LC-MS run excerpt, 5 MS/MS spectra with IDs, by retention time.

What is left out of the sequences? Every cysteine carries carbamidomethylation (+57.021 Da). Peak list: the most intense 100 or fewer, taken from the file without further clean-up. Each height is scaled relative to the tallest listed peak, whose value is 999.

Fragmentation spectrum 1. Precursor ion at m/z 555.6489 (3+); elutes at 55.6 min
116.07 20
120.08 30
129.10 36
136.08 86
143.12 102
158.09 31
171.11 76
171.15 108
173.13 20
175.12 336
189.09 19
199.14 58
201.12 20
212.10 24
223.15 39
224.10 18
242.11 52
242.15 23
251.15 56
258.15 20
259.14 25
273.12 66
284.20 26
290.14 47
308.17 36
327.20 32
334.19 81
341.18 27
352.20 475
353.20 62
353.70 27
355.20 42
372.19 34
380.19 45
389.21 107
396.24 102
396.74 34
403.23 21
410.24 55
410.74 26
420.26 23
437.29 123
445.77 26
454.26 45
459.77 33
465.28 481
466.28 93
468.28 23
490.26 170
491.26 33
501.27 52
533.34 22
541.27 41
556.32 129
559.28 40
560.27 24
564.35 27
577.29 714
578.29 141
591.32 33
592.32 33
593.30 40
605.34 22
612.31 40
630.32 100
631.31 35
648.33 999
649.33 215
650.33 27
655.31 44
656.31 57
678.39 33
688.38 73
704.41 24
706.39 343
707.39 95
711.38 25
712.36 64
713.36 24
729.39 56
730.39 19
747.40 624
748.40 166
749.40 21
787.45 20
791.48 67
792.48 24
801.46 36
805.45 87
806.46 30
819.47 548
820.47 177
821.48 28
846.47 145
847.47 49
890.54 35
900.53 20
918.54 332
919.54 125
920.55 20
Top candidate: LTHIPSGIVVASTVDR
Confidence in the match: very strong
Could also be: none
Theoretical neutral mass: 1663.9257 Da | Bond coverage: 11 of 15 | Source protein: Peptide chain release factor 2 (prfB, A0AAX1K595) | Order not fixed by the main ion series: L1-H3, P5-G7
Assigned peaks: 143.12 is GI-28 internal | 158.09 is y1-17 | 171.11 is GI internal | 171.15 is VV-28 internal | 173.13 is TV-28 internal | 175.12 is y1 | 189.09 is ST internal | 199.14 is VV internal | 201.12 is TV internal | 223.15 is HI-28 internal | 224.10 is PSG-18 internal | 242.11 is PSG internal | 251.15 is HI internal | 258.15 is SGI internal | 273.12 is y2-17 | 290.14 is y2 | 334.19 is b3-18 | 352.20 is b3 | 353.20 is b3 M+1 | 353.70 is b7^2 | 355.20 is IPSG internal | 372.19 is y3-17 | 389.21 is y3 | 410.24 is b8^2 | 410.74 is b8^2 M+1 | 437.29 is a4 | 454.26 is PSGIV internal | 459.77 is b9^2 | 465.28 is b4 | 466.28 is b4 M+1 | 490.26 is y4 | 491.26 is y4 M+1 | 559.28 is y5-18 | 560.27 is y5-17 | 577.29 is y5 | 578.29 is y5 M+1 | 630.32 is y6-18 | 648.33 is y6 | 649.33 is y6 M+1 | 678.39 is a7 | 688.38 is b7-18 | 706.39 is b7 | 707.39 is b7 M+1 | 729.39 is y7-18 | 730.39 is y7-18 M+1 | 747.40 is y7 | 748.40 is y7 M+1 | 749.40 is y7 M+2 | 791.48 is a8 | 792.48 is a8 M+1 | 801.46 is b8-18 | 819.47 is b8 | 820.47 is b8 M+1 | 821.48 is b8 M+2 | 846.47 is y8 | 847.47 is y8 M+1 | 900.53 is b9-18 | 918.54 is b9 | 919.54 is b9 M+1 | 920.55 is b9 M+2

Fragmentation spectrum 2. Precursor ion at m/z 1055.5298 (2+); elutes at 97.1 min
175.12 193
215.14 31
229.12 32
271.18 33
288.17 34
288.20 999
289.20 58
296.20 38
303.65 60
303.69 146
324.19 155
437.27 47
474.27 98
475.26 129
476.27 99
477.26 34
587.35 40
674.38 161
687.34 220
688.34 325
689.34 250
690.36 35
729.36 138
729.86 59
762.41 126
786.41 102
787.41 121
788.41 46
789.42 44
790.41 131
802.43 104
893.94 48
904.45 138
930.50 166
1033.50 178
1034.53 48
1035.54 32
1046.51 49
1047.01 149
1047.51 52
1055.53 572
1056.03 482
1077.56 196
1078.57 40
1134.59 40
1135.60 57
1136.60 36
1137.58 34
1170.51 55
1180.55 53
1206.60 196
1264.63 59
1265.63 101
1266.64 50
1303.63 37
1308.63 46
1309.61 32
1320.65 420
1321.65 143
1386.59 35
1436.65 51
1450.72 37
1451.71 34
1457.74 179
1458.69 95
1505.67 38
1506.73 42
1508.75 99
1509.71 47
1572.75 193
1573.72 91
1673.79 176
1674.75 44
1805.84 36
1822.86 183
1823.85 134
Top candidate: (pyro)-QVILTDHNEFQQSIADIR
Confidence in the match: very strong
Could also be: none
Theoretical neutral mass: 2109.0491 Da | Bond coverage: 14 of 17 | Source protein: Probable manganese-dependent inorganic pyrophosphatase (ppaC, O68579) | Order not fixed by the main ion series: Q1-I3, A15-D16
Assigned peaks: 175.12 is y1 | 215.14 is LT internal | 229.12 is DI internal | 271.18 is y2-17 | 288.20 is y2 | 289.20 is y2 M+1 | 296.20 is a3 | 324.19 is b3 | 437.27 is b4 | 474.27 is y4 | 587.35 is y5 | 674.38 is y6 | 729.36 is y12^2 | 729.86 is y12^2 M+1 | 762.41 is a7 | 790.41 is b7 | 802.43 is y7 | 893.94 is y15^2 | 904.45 is b8 | 930.50 is y8 | 1033.50 is b9 | 1046.51 is parent-18^2 | 1047.01 is parent-17^2 | 1047.51 is parent-17^2 M+1 | 1055.53 is parent^2 | 1056.03 is parent^2 M+1 | 1077.56 is y9 | 1180.55 is b10 | 1206.60 is y10 | 1303.63 is y11-17 | 1308.63 is b11 | 1320.65 is y11 | 1321.65 is y11 M+1 | 1457.74 is y12 | 1505.67 is b13-18 | 1572.75 is y13 | 1673.79 is y14 | 1805.84 is b16-17 | 1822.86 is b16

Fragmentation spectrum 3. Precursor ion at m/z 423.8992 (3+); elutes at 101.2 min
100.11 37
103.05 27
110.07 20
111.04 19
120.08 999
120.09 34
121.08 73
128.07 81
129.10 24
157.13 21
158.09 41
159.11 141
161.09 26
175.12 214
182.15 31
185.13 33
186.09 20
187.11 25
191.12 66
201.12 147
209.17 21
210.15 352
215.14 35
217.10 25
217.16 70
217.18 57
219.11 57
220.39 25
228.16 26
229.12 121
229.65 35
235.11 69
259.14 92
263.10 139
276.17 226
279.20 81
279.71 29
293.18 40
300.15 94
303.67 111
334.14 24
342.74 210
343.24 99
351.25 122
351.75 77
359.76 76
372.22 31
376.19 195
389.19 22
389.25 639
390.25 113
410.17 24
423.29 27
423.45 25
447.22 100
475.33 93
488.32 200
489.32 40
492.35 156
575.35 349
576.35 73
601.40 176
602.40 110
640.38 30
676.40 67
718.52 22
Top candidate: FDLAFTSVLTR
Confidence in the match: very strong
Could also be: none
Theoretical neutral mass: 1268.6765 Da | Bond coverage: 9 of 10 | Source protein: 2,3-bisphosphoglycerate-dependent phosphoglycerate mutase (gpmA, P59161) | Order not fixed by the main ion series: F1-D2
Assigned peaks: 120.08 is F immonium | 121.08 is F immonium M+1 | 157.13 is LA-28 internal | 158.09 is y1-17 | 159.11 is SV-28 internal | 175.12 is y1 | 185.13 is LA internal | 187.11 is SV internal | 191.12 is AF-28 internal | 201.12 is DL-28 internal | 215.14 is LT internal | 219.11 is AF internal | 229.12 is DL internal | 235.11 is a2 | 259.14 is y2-17 | 263.10 is b2 | 276.17 is y2 | 300.15 is DLA internal | 372.22 is y3-17 | 376.19 is b3 | 389.25 is y3 | 390.25 is y3 M+1 | 447.22 is b4 | 488.32 is y4 | 489.32 is y4 M+1 | 575.35 is y5 | 576.35 is y5 M+1 | 676.40 is y6

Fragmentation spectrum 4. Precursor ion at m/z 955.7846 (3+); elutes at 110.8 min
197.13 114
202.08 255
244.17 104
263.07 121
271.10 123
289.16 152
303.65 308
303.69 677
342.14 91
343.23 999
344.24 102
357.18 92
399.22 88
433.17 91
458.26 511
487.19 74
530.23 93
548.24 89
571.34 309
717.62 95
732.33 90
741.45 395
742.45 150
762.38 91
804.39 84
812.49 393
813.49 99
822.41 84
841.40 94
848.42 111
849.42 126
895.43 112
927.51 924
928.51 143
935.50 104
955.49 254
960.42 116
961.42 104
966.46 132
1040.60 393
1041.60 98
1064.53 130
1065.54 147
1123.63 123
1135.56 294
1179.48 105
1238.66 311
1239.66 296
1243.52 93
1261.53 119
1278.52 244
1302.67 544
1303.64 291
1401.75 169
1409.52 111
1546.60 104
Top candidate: NSSAGTGFNAANGEWVDM(ox)IDAGIIDPVK
Confidence in the match: strong
Could also be: none
Theoretical neutral mass: 2864.3287 Da | Bond coverage: 10 of 27 | Source protein: Chaperonin GroEL (groEL, Q8CWW6) | Order not fixed by the main ion series: N1-S2, S3-E14, W15-V16, D17-M18, G22-I23, P26-K28
Assigned peaks: 197.13 is PV internal | 202.08 is b2 | 263.07 is DM(ox) internal | 271.10 is b3-18 | 342.14 is b4-18 | 343.23 is y3 | 344.24 is y3 M+1 | 357.18 is IDAG internal | 399.22 is GIID internal | 458.26 is y4 | 571.34 is y5 | 741.45 is y7 | 742.45 is y7 M+1 | 812.49 is y8 | 813.49 is y8 M+1 | 927.51 is y9 | 928.51 is y9 M+1 | 960.42 is b11-18 | 961.42 is b11-18 M+1 | 1040.60 is y10 | 1041.60 is y10 M+1 | 1123.63 is y11-64 | 1238.66 is y12-64 | 1239.66 is y12-64 M+1 | 1278.52 is b14 | 1302.67 is y12
Likely also present: AANDHLSILEAWSYDDTPYLHDDGDNMINMDNR, 4+, precursor 956.17. Ions: 289.16 is y2 | 822.41 is b8 | 935.50 is b9 | 1064.53 is b10 | 1546.60 is y13

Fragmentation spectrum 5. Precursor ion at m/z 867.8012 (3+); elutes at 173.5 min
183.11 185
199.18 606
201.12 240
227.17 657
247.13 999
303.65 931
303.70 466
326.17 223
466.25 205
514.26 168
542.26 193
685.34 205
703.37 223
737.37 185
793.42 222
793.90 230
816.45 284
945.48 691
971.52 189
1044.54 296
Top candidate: IKSTGDTIEVNAENLLETLSILID
Confidence in the match: strong
Could also be: none
Theoretical neutral mass: 2600.3796 Da | Bond coverage: 6 of 23 | Source protein: Proline--tRNA ligase (proS, Q8DSJ9) | Order not fixed by the main ion series: I1-T7, N11-L15, L16-L22, I23-D24
Assigned peaks: 247.13 is y2 | 685.34 is b7-18 | 703.37 is b7 | 793.42 is b15^2 | 816.45 is b8 | 945.48 is b9 | 1044.54 is b10

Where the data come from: Species sampled: Streptococcus mutans serotype C. Sample details: material: cytoplasmic membrane; medium: Terleckyj defined medium; genotype: wild type. Peptides were generated by digestion with trypsin. Which instrument? Q Exactive HF.